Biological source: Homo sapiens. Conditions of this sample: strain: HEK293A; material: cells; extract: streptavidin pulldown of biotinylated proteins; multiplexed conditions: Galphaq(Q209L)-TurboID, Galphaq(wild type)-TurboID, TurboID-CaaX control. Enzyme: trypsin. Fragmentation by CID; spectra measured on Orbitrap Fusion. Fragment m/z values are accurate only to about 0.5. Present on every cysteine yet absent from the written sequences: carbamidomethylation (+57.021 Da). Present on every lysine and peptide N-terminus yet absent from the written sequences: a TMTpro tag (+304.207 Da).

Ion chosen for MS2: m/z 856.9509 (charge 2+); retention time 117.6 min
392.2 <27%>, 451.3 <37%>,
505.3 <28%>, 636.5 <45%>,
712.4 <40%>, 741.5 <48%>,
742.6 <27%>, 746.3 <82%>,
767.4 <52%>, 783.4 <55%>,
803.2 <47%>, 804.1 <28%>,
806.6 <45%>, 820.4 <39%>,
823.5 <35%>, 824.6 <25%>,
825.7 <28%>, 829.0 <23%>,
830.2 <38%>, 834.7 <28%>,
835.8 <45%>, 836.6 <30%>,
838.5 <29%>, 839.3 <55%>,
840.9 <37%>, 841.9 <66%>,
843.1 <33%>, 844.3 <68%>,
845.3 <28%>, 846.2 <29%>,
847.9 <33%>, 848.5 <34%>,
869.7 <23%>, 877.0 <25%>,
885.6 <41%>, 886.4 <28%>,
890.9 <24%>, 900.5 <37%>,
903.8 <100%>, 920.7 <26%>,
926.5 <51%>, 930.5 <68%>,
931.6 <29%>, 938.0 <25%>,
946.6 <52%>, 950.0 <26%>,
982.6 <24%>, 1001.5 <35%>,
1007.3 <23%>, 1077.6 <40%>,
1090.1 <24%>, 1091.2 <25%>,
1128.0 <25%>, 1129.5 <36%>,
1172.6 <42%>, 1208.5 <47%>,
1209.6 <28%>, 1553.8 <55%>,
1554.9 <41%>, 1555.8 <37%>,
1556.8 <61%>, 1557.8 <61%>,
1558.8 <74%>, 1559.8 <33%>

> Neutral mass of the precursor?
1711.887 Da. Working: subtract the proton mass 1.00728 from the m/z, then multiply by 2.

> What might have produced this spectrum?
- SIMMYACTK [99%]

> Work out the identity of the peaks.
- b1, 392.2
- y1, 451.3
- b2, 505.3
- b3, 636.5
- y3, 712.4
- b4, 767.4
- y4, 783.4
- precursor-18^2+, 847.9
- b5, 930.5
- b5 M+1, 931.6
- y5, 946.6
- b6, 1001.5
- y6, 1077.6
- y7, 1208.5
- y7 M+1, 1209.6

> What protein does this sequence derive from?
DmX-like protein 1 (DMXL1, Q9Y485), residues 545 to 553.